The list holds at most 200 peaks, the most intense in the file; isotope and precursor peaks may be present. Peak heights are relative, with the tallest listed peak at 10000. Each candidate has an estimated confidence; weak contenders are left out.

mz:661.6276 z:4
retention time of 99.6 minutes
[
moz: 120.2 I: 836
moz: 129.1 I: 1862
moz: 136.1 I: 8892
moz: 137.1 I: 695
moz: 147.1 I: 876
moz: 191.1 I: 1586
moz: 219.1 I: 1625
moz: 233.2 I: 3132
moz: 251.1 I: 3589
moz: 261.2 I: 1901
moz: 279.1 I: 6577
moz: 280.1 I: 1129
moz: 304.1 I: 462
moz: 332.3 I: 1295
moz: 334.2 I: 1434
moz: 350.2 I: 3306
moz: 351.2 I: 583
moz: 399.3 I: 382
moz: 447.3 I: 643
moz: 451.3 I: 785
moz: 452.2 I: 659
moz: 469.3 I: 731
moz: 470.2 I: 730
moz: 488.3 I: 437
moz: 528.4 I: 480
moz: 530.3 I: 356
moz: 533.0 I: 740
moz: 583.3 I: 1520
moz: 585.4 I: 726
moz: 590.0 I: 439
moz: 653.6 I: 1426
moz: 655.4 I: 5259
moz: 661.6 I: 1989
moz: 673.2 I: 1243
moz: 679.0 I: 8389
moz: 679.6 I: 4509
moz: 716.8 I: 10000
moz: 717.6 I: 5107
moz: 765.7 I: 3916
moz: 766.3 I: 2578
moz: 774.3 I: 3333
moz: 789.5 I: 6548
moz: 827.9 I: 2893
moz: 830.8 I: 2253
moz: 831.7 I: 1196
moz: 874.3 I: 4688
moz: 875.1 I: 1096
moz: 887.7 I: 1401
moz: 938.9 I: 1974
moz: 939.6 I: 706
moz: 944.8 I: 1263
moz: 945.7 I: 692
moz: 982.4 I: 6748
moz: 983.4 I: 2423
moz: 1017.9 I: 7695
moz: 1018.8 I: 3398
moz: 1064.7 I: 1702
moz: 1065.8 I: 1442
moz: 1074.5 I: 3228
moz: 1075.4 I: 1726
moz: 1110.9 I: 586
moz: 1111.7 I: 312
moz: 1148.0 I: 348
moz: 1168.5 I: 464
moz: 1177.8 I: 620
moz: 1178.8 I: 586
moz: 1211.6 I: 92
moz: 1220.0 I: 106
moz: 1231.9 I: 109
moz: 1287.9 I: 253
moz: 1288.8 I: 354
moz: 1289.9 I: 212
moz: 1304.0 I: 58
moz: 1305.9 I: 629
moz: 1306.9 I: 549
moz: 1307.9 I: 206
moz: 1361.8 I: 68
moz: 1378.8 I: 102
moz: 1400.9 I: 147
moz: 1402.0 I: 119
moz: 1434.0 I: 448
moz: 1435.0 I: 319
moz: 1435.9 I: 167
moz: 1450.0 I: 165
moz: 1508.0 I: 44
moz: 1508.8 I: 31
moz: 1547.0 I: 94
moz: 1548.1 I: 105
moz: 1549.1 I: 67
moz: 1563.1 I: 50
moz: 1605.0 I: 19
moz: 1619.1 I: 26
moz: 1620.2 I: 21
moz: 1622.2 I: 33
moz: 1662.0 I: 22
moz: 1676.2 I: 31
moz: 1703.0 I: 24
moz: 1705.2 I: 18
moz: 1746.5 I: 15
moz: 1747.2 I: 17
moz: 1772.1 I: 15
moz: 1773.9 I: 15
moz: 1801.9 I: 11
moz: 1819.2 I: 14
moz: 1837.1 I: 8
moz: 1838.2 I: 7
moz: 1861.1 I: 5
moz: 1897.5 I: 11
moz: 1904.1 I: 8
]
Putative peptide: YDAFLASESLIKQIPRILGPGLNK
Match probability: 99%
PTMs: none
Elemental formula: C122H199N31O34
Theoretical neutral mass: 2642.4796 Da
Precursor error: +0.7 ppm
Intensity explained: 69%
Backbone bonds with an ion: 18 of 23
Protein match: Large ribosomal subunit protein uL1 (RPL10A, P62906)
Protein positions: 107-130
Protein's organism: Homo sapiens
Neutral mass: 2642.481 Da
Annotation: 716.8: y20+++; 136.1: Imm-Y; 679.0: y19+++; 1017.9: y19++; 982.4: y18++; 279.1: b2+; 789.5: y22+++; 655.4: y18+++; 874.3: y16++; 765.7: y21+++; 251.1: a2+; 774.3: y14++; 350.2: b3+; 1074.5: y20++; 827.9: y23+++; 830.8: y15++; 938.9: y17++; 261.2: y2+; 129.1: y1-H2O+; 1064.7: y10+; 583.3: y16+++; 1065.8: y10+ M+1; 653.6: y12++; 147.1: y1+; 120.2: Imm-F; 533.0: y10++; 469.3: a4+; 585.4: y6+; 1305.9: y12+; 1177.8: y11+; 351.2: b3+ M+1; 1306.9: y12+ M+1; 528.4: y5+; 1434.0: y13+; 1288.8: y12-NH3+; 1148.0: y21++; 1435.0: y13+ M+1; 1289.9: y12-NH3+ M+1; 1548.1: y14+ M+1; 1547.0: y14+

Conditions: Sample organism: Homo sapiens. Sample details: strain: HEK293T; material: cells; extract: GFP-Trap immunoprecipitate, on-bead tryptic digest. The sample was digested using trypsin. Measured on Orbitrap Fusion (HCD). Fragment masses are of low resolution, good to about 0.5 m/z.